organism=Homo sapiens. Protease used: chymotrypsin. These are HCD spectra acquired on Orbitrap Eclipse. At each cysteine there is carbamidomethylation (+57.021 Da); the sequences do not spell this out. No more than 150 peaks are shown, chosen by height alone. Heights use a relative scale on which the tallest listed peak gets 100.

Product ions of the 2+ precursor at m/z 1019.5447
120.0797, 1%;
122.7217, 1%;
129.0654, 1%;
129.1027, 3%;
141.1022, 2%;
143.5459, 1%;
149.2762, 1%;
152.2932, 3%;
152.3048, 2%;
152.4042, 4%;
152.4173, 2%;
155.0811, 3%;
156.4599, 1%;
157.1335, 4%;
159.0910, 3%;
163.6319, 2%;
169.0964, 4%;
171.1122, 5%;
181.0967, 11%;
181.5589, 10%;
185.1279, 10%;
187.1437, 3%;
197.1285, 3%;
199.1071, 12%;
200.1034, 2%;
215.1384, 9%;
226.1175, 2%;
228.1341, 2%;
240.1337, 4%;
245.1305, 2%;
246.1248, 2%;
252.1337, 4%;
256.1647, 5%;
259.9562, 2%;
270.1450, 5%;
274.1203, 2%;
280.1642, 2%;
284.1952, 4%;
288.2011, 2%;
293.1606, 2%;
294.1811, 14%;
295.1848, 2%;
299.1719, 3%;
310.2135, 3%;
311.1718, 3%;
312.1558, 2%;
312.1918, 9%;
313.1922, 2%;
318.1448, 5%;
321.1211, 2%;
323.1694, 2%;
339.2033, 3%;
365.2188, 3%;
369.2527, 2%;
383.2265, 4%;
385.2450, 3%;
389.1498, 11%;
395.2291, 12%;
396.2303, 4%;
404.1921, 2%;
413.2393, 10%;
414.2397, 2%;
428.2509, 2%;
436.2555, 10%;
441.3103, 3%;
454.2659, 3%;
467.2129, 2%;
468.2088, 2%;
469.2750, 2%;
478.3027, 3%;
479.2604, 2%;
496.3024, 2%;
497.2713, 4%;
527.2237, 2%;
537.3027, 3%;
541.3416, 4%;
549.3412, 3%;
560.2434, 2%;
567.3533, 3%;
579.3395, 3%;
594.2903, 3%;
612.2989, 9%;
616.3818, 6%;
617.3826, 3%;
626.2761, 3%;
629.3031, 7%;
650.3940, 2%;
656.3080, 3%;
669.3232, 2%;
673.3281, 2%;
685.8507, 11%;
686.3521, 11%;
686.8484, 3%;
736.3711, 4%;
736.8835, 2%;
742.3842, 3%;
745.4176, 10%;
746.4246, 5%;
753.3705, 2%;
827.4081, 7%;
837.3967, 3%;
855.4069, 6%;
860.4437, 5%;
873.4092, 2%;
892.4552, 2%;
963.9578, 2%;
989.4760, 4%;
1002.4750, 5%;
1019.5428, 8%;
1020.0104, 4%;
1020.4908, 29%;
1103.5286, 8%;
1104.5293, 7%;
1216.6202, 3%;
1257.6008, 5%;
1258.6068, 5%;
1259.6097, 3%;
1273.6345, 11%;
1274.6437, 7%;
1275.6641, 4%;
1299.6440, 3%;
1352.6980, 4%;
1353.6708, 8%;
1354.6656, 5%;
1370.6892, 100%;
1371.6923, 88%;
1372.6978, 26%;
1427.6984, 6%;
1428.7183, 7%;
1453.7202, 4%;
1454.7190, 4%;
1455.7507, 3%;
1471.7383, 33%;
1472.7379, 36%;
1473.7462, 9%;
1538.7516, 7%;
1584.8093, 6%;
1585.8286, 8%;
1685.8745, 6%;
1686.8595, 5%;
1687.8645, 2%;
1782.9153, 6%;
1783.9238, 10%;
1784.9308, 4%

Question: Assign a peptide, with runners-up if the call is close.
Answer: IAAPTITPGLNEDESLQRL, 99%

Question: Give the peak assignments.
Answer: 1370.69 y12; 1371.69 y12+i; 1472.74 y13+i; 1471.74 y13; 1372.70 y12+2i; 294.18 PTI-H2O internal; 199.11 PT internal; 181.10 PT-H2O internal; 686.35 y12²⁺+i; 685.85 y12²⁺; 1273.63 y11; 745.42 y6; 185.13 b2; 1783.92 y16+i; 436.26 b5-H2O; 413.24 PTIT internal; 1473.75 y13+2i; 312.19 PTI internal; 215.14 TI internal; 1353.67 y12-NH3; 1019.54 prec²⁺; 1103.53 y9; 1274.64 y11+i; 1104.53 y9+i; 616.38 y5; 1584.81 y14; 1782.92 y16; 1685.87 y15; 171.11 GL internal; 256.16 b3; 1354.67 y12-NH3+i; 746.42 y6+i; 860.44 y7; 270.15 APT internal; 169.10 AP internal; 252.13 APT-H2O internal; 240.13 AAP internal; 1454.72 y13-NH3; 1784.93 y16+2i; 1453.72 y13-H2O; 989.48 y8; 736.37 y13²⁺; 383.23 APTI internal; 1275.66 b13-H2O; 157.13 a2; 187.14 TI-CO internal; 549.34 b6-H2O; 686.85 y12²⁺+2i; 567.35 b6; 1216.62 y10; 626.28 PGLNED internal; 197.13 TI-H2O internal; 155.08 PG internal; 617.38 y5+i; 454.27 b5; 313.19 PTI internal+i; 650.39 b7-H2O; 295.18 PTI-H2O internal+i; 228.13 LN internal; 414.24 PTIT internal+i; 288.20 y2; 141.10 AP-CO internal

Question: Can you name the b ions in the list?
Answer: b2, b3, b5 and b6.

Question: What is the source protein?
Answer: Peripheral plasma membrane protein CASK (CASK, O14936), residues 857 to 875.

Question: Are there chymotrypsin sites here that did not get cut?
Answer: The enzyme failed to cut after L10 and L16, giving a count of 2.

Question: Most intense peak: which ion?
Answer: The peak at m/z 1370.6892 is the ion y12, which here means the last 12 residues (PGLNEDESLQRL), charge 1+.